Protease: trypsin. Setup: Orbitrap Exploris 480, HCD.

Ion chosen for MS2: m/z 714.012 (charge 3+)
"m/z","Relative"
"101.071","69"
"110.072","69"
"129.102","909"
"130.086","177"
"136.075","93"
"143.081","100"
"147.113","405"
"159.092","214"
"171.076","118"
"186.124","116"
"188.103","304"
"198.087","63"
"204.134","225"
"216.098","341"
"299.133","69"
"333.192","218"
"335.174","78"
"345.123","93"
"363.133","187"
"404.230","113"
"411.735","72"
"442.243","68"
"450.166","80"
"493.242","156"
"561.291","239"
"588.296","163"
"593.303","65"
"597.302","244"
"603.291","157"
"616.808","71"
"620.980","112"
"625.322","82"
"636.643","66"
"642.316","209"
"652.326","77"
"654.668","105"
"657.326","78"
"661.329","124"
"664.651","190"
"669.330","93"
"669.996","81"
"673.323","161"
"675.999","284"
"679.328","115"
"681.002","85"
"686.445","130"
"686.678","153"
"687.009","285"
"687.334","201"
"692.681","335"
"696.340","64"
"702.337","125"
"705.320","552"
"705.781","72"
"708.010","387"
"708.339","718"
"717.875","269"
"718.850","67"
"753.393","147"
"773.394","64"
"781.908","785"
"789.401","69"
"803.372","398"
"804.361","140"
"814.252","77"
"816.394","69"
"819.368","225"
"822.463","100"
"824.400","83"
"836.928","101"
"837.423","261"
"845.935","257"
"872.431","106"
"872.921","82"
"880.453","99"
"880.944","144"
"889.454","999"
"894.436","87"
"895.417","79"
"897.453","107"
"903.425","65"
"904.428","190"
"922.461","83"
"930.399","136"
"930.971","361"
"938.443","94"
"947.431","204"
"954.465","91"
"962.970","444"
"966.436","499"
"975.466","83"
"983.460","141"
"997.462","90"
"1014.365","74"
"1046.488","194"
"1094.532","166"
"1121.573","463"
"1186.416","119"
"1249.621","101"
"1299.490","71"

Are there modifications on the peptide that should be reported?
Yes; oxidation on M3.

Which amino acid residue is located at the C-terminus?
That is lysine (K).

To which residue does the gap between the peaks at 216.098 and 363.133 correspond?
The match is methionine (M) with oxidation: gap 147.035, residue mass 147.035.

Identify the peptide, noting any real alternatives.
NTM[+15.9949]SQGAGKQPSDRYVAWK
Confidence: 99%

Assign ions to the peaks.
147.11 y1
333.19 y2
404.23 y3
822.46 y6
411.74 y6++
1121.57 y9
561.29 y9++
1249.62 y10
625.32 y10++
717.88 y12++
753.39 y13++
781.91 y14++
845.94 y15++
889.45 y16++
593.30 y16+++
962.97 y17++
642.32 y17+++
676.00 y18+++
216.10 b2
363.13 b3
450.17 b4
819.37 b15++
904.43 b17++
997.46 b18++
129.10 y1-H2O
130.09 y1-NH3
616.81 y10-NH3++
773.39 y14-NH3++
836.93 y15-H2O++
837.42 y15-NH3++
880.45 y16-H2O++
880.94 y16-NH3++
930.97 y17-CH4SO++
954.47 y17-NH3++
198.09 b2-H2O
299.13 b3-CH4SO
345.12 b3-H2O
895.42 b17-H2O++
188.10 a2
692.68 p-CH4SO+++
708.01 p-H2O+++
708.34 p-NH3+++
186.12 internal-GK
101.07 immonium Q
136.08 immonium Y
159.09 immonium W